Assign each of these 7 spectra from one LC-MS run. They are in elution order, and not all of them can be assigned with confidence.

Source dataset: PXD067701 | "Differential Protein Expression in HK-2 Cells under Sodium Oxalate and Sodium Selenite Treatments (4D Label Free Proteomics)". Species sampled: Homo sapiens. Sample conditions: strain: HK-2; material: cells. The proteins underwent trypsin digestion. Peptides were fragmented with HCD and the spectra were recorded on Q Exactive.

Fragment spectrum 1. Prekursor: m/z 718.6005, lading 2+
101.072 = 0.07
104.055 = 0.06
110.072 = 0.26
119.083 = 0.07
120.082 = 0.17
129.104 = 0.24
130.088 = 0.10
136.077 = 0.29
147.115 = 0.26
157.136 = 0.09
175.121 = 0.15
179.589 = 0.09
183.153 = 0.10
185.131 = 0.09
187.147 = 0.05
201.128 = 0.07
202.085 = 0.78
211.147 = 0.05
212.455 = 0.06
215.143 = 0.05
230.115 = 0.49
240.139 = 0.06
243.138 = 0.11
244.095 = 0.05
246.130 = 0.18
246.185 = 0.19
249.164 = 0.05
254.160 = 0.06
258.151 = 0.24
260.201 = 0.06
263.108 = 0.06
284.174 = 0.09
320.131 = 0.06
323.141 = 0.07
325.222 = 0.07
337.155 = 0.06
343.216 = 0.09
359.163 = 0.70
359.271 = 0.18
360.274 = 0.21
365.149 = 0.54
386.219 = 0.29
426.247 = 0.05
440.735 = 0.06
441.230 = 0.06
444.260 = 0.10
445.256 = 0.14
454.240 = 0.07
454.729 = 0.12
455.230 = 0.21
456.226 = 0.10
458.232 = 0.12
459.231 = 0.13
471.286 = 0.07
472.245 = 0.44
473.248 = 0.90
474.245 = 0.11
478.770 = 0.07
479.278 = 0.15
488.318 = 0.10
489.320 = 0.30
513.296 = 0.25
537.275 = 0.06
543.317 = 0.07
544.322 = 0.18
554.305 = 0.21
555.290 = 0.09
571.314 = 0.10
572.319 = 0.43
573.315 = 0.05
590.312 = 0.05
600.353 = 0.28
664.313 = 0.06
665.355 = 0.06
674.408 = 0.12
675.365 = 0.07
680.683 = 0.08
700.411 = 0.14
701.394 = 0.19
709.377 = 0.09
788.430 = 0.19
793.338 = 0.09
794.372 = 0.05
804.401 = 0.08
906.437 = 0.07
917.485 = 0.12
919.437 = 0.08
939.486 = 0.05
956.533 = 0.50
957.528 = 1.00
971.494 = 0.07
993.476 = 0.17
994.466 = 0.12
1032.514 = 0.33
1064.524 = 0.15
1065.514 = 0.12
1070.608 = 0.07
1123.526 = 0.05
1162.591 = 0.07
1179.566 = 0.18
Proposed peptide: no confident match

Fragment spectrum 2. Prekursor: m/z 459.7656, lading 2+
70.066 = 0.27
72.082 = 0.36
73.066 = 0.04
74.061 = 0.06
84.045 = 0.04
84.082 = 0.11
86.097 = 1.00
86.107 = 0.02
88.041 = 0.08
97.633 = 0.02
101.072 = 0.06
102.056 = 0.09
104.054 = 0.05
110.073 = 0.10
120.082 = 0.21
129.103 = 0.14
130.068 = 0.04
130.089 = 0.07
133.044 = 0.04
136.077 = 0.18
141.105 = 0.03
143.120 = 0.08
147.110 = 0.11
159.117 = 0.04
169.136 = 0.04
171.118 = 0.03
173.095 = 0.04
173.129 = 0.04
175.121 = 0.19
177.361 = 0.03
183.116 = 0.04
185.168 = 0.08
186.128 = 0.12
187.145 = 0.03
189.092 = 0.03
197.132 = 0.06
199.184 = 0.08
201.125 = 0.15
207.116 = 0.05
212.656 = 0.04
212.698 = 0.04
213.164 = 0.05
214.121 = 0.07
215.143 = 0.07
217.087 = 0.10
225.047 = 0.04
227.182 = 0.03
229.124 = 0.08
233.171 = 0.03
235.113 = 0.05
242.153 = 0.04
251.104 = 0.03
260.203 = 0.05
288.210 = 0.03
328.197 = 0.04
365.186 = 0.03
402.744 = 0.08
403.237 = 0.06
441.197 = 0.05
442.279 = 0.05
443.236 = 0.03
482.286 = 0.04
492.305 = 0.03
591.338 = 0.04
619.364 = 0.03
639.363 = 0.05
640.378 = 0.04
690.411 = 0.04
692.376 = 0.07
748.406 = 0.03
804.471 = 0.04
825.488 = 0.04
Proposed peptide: unassigned

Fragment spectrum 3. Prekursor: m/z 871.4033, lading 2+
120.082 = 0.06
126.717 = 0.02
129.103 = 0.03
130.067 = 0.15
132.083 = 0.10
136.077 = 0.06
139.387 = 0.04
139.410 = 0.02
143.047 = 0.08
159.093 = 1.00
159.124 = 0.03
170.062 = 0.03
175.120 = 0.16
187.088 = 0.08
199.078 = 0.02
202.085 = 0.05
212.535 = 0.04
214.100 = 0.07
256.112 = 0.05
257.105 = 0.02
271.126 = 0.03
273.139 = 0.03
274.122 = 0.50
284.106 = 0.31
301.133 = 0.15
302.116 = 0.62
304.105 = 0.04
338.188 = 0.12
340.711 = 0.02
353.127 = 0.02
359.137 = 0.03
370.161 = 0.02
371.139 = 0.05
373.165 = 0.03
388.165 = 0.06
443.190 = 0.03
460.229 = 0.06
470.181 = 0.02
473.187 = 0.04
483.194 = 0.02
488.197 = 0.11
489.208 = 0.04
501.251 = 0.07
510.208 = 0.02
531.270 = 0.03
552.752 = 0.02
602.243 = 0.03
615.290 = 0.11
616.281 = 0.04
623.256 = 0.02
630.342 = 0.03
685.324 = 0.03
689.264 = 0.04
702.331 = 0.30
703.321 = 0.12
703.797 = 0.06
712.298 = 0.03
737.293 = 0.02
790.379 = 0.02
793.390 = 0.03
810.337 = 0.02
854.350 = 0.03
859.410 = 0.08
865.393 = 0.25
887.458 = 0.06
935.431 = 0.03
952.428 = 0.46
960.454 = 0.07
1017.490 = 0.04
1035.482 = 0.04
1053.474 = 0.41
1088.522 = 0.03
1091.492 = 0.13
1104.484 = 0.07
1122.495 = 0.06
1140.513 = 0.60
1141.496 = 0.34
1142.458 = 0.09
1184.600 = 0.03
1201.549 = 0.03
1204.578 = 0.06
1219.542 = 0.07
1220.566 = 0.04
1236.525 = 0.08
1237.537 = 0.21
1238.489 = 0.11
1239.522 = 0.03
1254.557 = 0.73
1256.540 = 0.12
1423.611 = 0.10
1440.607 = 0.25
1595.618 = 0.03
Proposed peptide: not identified

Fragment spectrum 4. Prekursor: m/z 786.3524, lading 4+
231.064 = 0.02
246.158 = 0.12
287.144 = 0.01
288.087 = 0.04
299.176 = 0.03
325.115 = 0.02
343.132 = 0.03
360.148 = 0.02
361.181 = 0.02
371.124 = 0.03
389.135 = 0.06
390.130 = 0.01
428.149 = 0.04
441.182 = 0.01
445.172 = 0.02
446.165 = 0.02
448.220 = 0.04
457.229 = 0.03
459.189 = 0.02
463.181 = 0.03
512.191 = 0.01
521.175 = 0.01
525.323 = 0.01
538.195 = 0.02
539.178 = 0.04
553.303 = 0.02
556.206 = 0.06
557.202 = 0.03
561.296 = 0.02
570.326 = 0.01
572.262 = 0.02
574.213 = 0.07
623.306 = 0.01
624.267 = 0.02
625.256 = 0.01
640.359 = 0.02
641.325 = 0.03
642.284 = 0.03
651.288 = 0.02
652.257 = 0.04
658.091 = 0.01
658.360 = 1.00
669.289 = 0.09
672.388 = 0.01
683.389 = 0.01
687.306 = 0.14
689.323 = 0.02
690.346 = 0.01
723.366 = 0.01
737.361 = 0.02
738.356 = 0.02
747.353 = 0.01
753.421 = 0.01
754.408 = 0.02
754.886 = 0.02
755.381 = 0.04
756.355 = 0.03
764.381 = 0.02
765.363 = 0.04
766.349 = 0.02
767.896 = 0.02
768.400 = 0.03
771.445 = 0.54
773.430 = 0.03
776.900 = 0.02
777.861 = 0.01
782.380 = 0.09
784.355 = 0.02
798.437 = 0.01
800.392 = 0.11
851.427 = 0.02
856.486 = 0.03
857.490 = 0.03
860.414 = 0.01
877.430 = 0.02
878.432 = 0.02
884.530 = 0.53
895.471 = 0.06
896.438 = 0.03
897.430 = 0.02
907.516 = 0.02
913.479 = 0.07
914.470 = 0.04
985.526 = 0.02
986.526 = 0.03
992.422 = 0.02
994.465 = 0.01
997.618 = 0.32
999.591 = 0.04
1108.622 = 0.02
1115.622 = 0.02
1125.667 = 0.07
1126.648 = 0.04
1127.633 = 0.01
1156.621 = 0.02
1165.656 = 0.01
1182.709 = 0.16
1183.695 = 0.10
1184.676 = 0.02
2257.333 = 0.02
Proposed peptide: unassigned

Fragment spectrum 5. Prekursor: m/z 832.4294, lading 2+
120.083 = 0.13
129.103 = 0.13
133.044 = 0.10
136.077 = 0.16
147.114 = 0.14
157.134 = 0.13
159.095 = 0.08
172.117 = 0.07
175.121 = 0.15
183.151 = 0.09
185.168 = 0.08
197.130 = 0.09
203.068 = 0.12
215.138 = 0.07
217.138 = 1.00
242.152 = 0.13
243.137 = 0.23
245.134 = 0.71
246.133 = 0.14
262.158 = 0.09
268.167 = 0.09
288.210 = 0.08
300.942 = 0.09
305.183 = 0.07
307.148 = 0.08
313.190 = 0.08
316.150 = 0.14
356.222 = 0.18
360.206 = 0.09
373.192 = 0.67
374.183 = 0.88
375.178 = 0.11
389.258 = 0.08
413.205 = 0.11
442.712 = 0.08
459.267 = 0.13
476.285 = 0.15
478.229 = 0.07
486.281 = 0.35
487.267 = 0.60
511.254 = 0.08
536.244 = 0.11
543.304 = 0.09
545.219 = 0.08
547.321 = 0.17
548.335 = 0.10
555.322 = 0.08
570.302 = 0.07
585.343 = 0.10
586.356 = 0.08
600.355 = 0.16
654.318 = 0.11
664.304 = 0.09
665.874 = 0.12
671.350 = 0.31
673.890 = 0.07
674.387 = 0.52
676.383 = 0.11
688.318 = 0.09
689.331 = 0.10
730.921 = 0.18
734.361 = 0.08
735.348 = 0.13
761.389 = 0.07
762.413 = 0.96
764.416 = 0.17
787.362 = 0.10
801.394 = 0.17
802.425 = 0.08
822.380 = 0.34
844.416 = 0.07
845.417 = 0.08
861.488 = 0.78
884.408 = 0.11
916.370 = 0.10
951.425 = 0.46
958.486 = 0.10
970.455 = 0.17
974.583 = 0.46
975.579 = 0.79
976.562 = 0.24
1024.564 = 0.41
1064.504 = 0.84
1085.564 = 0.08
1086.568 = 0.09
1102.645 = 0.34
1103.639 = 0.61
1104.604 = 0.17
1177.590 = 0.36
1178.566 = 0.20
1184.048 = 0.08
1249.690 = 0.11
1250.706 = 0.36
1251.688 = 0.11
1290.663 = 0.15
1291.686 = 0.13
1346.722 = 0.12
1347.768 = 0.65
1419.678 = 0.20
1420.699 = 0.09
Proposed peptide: not identified

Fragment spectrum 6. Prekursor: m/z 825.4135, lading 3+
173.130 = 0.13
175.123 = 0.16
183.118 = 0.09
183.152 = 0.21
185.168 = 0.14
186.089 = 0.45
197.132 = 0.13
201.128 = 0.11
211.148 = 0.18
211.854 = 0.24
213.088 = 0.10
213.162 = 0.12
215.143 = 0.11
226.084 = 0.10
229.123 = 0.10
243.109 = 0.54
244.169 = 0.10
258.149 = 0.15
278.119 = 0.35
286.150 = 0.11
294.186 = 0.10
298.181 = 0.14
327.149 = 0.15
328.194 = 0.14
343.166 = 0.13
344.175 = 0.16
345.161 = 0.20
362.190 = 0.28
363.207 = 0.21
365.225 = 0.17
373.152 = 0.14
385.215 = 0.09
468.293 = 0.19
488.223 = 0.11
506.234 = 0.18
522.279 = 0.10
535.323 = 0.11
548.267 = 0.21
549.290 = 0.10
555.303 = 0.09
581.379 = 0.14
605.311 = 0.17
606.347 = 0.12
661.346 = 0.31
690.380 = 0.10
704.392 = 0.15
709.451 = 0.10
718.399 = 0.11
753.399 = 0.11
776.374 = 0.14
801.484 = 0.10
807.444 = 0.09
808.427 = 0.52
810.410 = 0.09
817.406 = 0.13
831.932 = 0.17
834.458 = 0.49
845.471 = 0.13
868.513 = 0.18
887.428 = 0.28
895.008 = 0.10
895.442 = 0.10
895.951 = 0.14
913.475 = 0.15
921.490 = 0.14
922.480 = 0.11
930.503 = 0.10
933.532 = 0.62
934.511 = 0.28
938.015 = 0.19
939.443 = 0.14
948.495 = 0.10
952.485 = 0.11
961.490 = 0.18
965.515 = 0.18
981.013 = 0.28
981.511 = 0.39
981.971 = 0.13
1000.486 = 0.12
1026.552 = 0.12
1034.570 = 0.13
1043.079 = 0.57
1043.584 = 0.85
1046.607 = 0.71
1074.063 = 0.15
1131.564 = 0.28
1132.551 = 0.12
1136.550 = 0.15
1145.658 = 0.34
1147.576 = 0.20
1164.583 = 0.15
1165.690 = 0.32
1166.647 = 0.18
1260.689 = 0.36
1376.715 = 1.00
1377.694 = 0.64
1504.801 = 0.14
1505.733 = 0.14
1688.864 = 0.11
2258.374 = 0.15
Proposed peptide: unknown

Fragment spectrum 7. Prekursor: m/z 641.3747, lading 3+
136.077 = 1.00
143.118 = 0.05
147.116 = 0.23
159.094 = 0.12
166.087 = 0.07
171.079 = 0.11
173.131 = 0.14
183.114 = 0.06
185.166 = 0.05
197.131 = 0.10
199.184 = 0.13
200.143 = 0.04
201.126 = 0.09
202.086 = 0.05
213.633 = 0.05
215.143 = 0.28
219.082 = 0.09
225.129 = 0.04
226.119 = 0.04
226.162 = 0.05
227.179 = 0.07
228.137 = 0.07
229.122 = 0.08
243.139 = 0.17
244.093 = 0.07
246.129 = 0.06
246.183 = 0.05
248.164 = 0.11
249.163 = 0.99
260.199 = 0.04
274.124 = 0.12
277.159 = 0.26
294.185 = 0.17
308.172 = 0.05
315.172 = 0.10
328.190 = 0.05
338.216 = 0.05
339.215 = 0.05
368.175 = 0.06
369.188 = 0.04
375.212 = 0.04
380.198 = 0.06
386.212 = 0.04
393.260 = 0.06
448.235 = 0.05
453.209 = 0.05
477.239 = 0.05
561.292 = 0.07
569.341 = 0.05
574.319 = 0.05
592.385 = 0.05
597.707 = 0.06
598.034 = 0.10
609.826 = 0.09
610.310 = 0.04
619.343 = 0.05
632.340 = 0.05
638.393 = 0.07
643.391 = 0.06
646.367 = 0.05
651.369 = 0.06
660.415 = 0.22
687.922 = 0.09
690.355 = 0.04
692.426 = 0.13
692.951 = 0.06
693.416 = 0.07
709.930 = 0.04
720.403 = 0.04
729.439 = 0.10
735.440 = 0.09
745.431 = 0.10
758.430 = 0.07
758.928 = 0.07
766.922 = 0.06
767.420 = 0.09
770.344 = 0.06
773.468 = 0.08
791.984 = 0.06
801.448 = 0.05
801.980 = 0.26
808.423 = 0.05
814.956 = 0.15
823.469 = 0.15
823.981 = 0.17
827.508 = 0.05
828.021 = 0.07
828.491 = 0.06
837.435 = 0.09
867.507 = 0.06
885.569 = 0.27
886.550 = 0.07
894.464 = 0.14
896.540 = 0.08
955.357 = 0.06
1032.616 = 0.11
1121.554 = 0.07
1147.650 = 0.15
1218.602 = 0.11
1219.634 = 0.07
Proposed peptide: not identified